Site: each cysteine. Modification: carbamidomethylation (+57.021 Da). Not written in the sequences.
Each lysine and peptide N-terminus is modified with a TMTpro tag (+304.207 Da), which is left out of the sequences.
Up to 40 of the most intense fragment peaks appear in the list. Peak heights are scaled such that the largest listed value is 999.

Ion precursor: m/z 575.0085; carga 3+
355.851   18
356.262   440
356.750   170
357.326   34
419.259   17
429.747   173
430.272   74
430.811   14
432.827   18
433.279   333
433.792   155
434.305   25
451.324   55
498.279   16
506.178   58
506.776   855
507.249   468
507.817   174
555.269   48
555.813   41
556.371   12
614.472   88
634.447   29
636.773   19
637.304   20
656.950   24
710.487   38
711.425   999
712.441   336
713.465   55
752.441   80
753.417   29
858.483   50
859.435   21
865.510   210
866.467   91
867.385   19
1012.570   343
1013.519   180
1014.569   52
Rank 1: YVANIFPYK, probability 70% or YVANLFPYK, probability 20%
The I/L forms fit the peaks equally well.
Matched peaks (top candidate):
355.851   18 (n/a)
356.262   440 (n/a)
356.750   170 (n/a)
357.326   34 (n/a)
419.259   17 (n/a)
429.747   173 (y4 2+)
430.272   74 (n/a)
430.811   14 (n/a)
432.827   18 (n/a)
433.279   333 (n/a)
433.792   155 (n/a)
434.305   25 (y1-NH3)
451.324   55 (y1)
498.279   16 (n/a)
506.178   58 (n/a)
506.776   855 (n/a)
507.249   468 (n/a)
507.817   174 (n/a)
555.269   48 (n/a)
555.813   41 (n/a)
556.371   12 (n/a)
614.472   88 (n/a)
634.447   29 (n/a)
636.773   19 (n/a)
637.304   20 (n/a)
656.950   24 (n/a)
710.487   38 (n/a)
711.425   999 (y3)
712.441   336 (n/a)
713.465   55 (n/a)
752.441   80 (b4)
753.417   29 (n/a)
858.483   50 (y4)
859.435   21 (n/a)
865.510   210 (b5)
866.467   91 (n/a)
867.385   19 (n/a)
1012.570   343 (b6)
1013.519   180 (n/a)
1014.569   52 (n/a)

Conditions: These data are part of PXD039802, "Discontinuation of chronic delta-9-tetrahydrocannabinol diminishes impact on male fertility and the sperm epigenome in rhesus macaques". Biological source: Macaca mulatta. Recorded for this sample: run type: fraction series; material: seminal fluid; mixed conditions: pre-THC, moderate THC, heavy THC and post-discontinuation samples plus pooled reference. The peptides come from proteins digested with trypsin. Note that the instrument was Orbitrap Fusion.